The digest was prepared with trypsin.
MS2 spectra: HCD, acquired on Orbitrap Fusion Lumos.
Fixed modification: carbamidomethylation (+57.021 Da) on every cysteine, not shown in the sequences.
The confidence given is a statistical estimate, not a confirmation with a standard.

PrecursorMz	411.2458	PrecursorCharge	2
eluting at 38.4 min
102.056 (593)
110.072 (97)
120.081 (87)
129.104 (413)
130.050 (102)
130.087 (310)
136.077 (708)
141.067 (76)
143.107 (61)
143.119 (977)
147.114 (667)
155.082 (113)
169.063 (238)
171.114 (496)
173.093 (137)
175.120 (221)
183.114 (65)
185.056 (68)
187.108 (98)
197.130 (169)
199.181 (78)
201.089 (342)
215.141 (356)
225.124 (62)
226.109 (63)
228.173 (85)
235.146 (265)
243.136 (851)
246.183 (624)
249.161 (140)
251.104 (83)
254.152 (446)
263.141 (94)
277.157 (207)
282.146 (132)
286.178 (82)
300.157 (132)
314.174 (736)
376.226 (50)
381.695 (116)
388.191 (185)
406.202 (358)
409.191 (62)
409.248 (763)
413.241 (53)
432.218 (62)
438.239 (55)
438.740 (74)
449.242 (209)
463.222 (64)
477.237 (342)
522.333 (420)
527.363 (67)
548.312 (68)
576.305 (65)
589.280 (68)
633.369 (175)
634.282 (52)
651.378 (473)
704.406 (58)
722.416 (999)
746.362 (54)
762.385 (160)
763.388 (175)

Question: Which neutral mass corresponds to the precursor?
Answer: 820.477 Da, where the mass equals 2 times (m/z − 1.00728).

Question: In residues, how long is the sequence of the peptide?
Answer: It contains 7 residues.

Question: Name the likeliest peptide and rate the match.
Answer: VAEIYVK 0.99

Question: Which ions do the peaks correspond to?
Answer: {"y6": 722.42, "a2": 143.12, "internal EI": 243.14, "y3": 409.25, "internal AEI": 314.17, "imm. Y": 136.08, "y1": 147.11, "y2": 246.18, "imm. E": 102.06, "b2": 171.11, "y5": 651.38, "y4": 522.33, "y1-H2O": 129.10, "internal EIY": 406.20, "internal EI-CO": 215.14, "internal AE": 201.09, "internal AEIY": 477.24, "y1-NH3": 130.09, "internal YV-CO": 235.15, "internal IY": 277.16, "internal EIY-H2O": 388.19, "y5-H2O": 633.37, "internal IY-CO": 249.16, "internal AE-CO": 173.09, "b3-H2O": 282.15, "b3": 300.16, "internal YV": 263.14, "y2-H2O": 228.17, "a5": 548.31, "b5": 576.31, "internal EI-H2O": 225.12, "y6-H2O": 704.41, "b4": 413.24, "internal IYV": 376.23}

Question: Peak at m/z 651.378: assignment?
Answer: m/z 651.378 corresponds to y5, i.e. the last 5 residues (EIYVK), charge 1+.

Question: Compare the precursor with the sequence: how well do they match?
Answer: That is an error of +9.2 ppm, since the calculated m/z is 411.2420.

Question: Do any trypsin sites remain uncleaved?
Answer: No missed sites.